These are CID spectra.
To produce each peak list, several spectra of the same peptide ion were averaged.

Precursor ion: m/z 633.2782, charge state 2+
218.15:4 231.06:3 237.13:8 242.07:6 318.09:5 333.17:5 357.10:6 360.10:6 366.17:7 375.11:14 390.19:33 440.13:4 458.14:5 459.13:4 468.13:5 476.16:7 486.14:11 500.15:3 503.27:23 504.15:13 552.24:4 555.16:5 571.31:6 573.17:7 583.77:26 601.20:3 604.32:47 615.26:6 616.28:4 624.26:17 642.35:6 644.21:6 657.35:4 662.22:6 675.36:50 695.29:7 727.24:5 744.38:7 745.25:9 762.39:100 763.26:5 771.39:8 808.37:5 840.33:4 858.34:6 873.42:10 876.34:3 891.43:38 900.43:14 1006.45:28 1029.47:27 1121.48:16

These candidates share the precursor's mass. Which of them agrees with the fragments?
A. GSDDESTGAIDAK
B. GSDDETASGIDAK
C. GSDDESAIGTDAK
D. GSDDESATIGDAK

Selected: D, GSDDESATIGDAK.

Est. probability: 0.99
Fragment ions:
  762.39 y8
  675.36 y7
  604.32 y6
  891.43 y9
  390.19 y4
  1006.45 y10
  503.27 y5
  624.26 precursor-H2O 2+
  1121.48 y11
  375.11 b4
  504.15 b5
  486.14 b5-H2O
  873.42 y9-H2O
  745.25 b8-H2O
  744.38 y8-H2O
  573.17 b6-H2O
  476.16 a5
  360.10 internal DDE
  858.34 b9-H2O
  357.10 b4-H2O
  644.21 b7-H2O
  662.22 b7
  242.07 b3-H2O
  318.09 internal SDD
  763.26 b8
  333.17 y3
  218.15 y2
  657.35 y7-H2O
  552.24 y11-H2O 2+
  231.06 internal DD
  876.34 b9